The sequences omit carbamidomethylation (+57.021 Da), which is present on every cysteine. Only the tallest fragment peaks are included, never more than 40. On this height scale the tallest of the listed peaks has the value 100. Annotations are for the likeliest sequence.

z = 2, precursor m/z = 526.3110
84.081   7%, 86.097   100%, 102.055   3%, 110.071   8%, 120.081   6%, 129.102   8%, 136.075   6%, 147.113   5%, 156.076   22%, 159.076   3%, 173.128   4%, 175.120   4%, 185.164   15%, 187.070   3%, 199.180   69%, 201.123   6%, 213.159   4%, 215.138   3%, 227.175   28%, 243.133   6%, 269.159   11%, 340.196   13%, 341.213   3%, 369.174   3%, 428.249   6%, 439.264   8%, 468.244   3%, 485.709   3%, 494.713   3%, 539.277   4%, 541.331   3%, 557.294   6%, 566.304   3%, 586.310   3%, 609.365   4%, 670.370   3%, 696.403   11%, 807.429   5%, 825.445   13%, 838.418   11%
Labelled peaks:
* 156.076 = y1 +H
* 269.159 = y2 +I
* 340.196 = y3 +A
* 439.264 = y4 +V
* 609.365 = y6 +GL
* 696.403 = y7 +S
* 825.445 = y8 +E
* 227.175 = b2 +LL
* 807.429 = y8-H2O
* 199.180 = a2
* 185.164 = internal LV-CO
* 213.159 = internal LV
* 215.138 = internal LE-CO
* 243.133 = internal LE
* 86.097 = imm. L/I
* 102.055 = imm. E
* 110.071 = imm. H
Candidates, best first:
1) LLESGLVAIH	almost certain
Modified residues: none | Molecular formula: C48H82N12O14 | Calculated mass: 1050.6073 Da | Error: +0.1 ppm | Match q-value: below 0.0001 | Taxon: Nasonia vitripennis | Precursor neutral mass: 1050.607 Da

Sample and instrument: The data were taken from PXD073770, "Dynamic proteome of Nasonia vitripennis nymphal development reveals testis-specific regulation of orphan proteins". The sample derives from Nasonia vitripennis. Proteolytic enzyme: trypsin. Acquisition was done on Q Exactive HF.